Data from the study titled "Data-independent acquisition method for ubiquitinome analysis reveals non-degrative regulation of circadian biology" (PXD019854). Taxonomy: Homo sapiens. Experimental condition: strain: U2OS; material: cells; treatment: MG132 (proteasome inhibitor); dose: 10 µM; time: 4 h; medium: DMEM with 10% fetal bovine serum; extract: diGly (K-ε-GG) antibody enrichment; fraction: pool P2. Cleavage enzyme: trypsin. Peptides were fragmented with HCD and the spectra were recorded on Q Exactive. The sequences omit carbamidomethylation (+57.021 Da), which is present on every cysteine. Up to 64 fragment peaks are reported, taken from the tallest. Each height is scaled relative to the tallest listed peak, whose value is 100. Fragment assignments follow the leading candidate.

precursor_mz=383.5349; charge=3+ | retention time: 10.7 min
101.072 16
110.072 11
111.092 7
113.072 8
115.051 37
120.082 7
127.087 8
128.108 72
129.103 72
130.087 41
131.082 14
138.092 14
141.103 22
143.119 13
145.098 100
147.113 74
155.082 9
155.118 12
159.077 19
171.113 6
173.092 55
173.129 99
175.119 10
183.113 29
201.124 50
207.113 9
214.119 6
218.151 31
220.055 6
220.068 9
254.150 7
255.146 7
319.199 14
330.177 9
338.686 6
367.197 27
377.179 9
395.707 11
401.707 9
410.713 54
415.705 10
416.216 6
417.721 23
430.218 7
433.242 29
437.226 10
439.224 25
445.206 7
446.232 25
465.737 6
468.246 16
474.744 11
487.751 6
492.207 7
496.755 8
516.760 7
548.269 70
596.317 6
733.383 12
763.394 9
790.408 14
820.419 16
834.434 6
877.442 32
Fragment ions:
147.113 y1 +K
218.151 y2 +A
319.199 y3 +T
433.242 y4 +N
548.269 y5 +D
790.408 y6 +K[GG]
395.707 y6^2
877.442 y7 +S
439.224 y7^2
474.744 y8^2 +A
201.124 b2 +VT
415.705 b7^2
129.103 y1-H2O
130.087 y1-NH3
416.216 y4-NH3
430.218 y7-H2O^2
465.737 y8-H2O^2
183.113 b2-H2O
254.150 b3-H2O
173.129 a2
131.082 internal AS-CO
145.098 internal TA-CO
155.082 internal TA-H2O
159.077 internal AS
173.092 internal TA
330.177 internal SK[GG]
445.206 internal SK[GG]D
Proposed peptides: {"VTASK[GG]DNTAK": "high, 99%"}
Modified residues: a diglycine remnant of ubiquitin on K5; Calculated mass: 1147.5833 Da; Precursor mass error: -0.4 ppm; Bond coverage: 8 of 9; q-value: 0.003; Species: Homo sapiens; Specificity: one end was not made by the enzyme